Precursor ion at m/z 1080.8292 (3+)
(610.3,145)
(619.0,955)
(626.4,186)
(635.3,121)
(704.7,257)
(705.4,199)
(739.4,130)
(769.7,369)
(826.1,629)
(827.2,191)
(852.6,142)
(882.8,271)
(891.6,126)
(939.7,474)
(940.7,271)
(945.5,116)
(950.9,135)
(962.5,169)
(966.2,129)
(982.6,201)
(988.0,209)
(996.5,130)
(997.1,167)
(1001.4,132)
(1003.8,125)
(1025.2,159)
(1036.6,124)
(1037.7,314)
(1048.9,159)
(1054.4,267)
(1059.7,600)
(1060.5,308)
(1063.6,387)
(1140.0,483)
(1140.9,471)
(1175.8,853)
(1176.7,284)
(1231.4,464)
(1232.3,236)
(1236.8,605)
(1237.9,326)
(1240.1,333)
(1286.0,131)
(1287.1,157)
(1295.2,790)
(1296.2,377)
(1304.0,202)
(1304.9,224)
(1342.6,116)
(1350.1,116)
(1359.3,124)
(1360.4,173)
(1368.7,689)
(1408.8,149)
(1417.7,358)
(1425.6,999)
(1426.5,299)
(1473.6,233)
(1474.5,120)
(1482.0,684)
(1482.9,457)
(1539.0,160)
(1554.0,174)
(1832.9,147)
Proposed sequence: MM[Oxidation]LNEQQADGDIDILEGDPAESIIEHANR, low or M[Oxidation]MLNEQQADGDIDILEGDPAESIIEHANR, low
Species: Bacillus subtilis
Precursor neutral mass: 3239.466 Da
Assignments (top candidate): 626.4 (y(5)+), 739.4 (y(6)+), 852.6 (y(7)+), 939.7 (y(8)+), 1236.8 (y(11)+), 619.0 (y(11)++), 1408.8 (y(13)+), 769.7 (y(14)++), 826.1 (y(15)++), 882.8 (y(16)++), 996.5 (y(18)++), 1054.4 (y(19)++), 1175.8 (y(22)++), 1304.0 (y(24)++), 1425.6 (y(26)++), 950.9 (y(26)+++), 1482.0 (y(27)++), 635.3 (b(5)+), 891.6 (b(7)+), 962.5 (b(8)+), 1832.9 (b(16)+), 1359.3 (y(25)-H2O++), 945.5 (b(17)++ or b(8)-NH3+), 1140.0 (y(10)+ or y(21)++), 940.7 (y(8)+ 13C), 1237.9 (y(11)+ 13C)

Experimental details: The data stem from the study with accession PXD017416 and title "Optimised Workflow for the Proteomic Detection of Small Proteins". Material from Bacillus subtilis subsp. subtilis str. 168 was analysed. Experimental condition: strain: 168 trp+; material: cells (intracellular proteins); extract: Arg-C digest; method: LTQ Orbitrap Elite, CID. These are CID spectra. MS2 resolution: low (0.5 m/z tolerance).